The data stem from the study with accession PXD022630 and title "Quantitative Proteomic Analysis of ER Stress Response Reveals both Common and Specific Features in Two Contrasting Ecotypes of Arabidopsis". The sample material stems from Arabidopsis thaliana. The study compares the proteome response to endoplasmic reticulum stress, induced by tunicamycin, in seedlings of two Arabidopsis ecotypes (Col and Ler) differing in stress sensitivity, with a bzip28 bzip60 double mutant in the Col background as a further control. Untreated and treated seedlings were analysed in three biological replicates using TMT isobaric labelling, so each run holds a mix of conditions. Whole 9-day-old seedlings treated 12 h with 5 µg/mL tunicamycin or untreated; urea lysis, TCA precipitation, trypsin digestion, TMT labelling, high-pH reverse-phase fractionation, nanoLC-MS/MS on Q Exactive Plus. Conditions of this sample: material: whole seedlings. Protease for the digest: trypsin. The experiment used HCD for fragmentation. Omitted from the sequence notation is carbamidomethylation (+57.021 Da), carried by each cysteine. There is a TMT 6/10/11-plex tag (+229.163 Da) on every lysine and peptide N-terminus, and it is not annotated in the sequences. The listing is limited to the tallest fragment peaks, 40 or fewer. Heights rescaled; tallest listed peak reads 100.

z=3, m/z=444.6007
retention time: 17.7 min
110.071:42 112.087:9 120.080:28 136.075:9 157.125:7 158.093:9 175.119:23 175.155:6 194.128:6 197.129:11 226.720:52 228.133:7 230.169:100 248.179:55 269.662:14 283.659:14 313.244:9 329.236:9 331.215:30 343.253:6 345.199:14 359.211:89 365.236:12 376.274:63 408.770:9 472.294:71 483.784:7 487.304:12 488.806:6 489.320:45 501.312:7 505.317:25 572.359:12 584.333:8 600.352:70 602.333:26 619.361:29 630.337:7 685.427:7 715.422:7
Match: ELQLNEK
Estimated confidence: 99%
Could also be: none
Molecular formula: C53[13C]8H104N12[15N]2O18; Precursor mass error: -4.5 ppm; Precursor neutral mass: 1330.780 Da
Ion assignments: 230.17 -> tag ion; 359.21 -> b1; 472.29 -> b2; 600.35 -> b3; 376.27 -> y1; 331.22 -> a1; 619.36 -> y3; 602.33 -> y3-NH3; 505.32 -> y2; 487.30 -> y2-H2O; 572.36 -> a3; 715.42 -> y4-NH3; 228.13 -> internal-LN